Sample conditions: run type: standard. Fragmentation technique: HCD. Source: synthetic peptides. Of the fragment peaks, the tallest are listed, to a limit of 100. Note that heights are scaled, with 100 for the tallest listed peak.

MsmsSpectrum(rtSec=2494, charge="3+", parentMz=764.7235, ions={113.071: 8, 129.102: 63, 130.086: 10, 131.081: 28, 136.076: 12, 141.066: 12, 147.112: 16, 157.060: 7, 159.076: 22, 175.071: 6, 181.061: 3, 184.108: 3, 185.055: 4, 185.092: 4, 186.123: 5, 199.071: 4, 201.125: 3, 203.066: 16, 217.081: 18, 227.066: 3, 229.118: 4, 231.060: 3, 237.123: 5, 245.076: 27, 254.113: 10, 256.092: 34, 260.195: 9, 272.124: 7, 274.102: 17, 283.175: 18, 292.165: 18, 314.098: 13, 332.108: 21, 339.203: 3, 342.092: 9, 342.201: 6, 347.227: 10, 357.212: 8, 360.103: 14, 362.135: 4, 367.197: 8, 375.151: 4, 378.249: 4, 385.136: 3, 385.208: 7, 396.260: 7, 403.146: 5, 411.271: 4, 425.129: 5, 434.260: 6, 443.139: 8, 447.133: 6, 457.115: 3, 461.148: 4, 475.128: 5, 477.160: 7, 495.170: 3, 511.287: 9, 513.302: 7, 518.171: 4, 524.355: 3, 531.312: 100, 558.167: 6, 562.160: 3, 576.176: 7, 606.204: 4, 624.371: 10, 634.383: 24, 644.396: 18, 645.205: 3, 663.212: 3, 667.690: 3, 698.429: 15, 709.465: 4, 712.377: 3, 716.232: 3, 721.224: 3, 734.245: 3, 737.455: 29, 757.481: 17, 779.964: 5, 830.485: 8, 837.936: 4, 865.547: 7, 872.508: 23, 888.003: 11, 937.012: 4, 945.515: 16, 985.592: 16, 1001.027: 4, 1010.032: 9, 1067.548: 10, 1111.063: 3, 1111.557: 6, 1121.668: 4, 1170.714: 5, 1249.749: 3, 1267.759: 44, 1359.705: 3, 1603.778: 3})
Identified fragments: y_1 +K at 147.11 | y_2 +L at 260.20 | y_3 +S at 347.23 | y_4 +S at 434.26 | y_5 +P at 531.31 | y_6 +L at 644.40 | y_7 +L at 757.48 | y_8 +D at 872.51 | y_9 +L at 985.59 | y_11 +GK at 1170.71 | y_12 +P at 1267.76 | y_12(2+) at 634.38 | y_13(2+) +K at 698.43 | y_14(2+) +Y at 779.96 | y_15(2+) +T at 830.49 | y_16(2+) +D at 888.00 | y_17(2+) +D at 945.52 | y_18(2+) +E at 1010.03 | y_19(2+) +D at 1067.55 | y_20(2+) +S at 1111.06 | b_2 +AS at 159.08 | b_3 +D at 274.10 | b_4 +E at 403.15 | b_5 +D at 518.17 | b_7 +DT at 734.25 | y_1-18 at 129.10 | y_1-17 at 130.09 | y_5-18 at 513.30 | y_12-18 at 1249.75 | y_18-18(2+) at 1001.03 | b_2-18 at 141.07 | b_3-18 at 256.09 | b_4-18 at 385.14 | b_7-18 at 716.23 | a_2 at 131.08 | a_4 at 375.15 | int(SS-18) at 157.06 | int(SS) at 175.07 | int(SD-18) at 185.06 | int(PS) at 185.09 | int(GK) at 186.12 | int(DT-18) at 199.07 | int(SL) at 201.13 | int(SD) at 203.07 | int(DT) at 217.08 | int(DE-18) at 227.07 | int(LD) at 229.12 | int(DD) at 231.06 | int(DE) at 245.08 | int(PSS-18) at 254.11 | int(PSS) at 272.12 | int(KPG) at 283.18 | int(YK) at 292.17 | int(SDE-18) at 314.10 | int(SDE) at 332.11 | int(DED-18) at 342.09 | int(LDL) at 342.20 | int(KLD) at 357.21 | int(DED) at 360.10 | int(LPSS) at 385.21 | int(PGKL) at 396.26 | int(KPGK) at 411.27 | int(SDED) at 447.13 | int(EDDT) at 461.15 | int(DEDD) at 475.13 | int(DDTY) at 495.17 | int(PGKLD) at 511.29 | int(PGKLDL) at 624.37 | immonium Y at 136.08 | y_20(2+) isotope at 1111.56
Best hit: ASDEDDTYKPGKLDLLPSSLK (99%)
PTMs: none; Elemental formula: C100H162N24O37; Calculated mass: 2291.1533 Da; Error: -2.0 ppm; Backbone bonds with an ion: 19 of 20; Precursor neutral mass: 2291.149 Da; Residues whose order the peaks leave open: G11-K12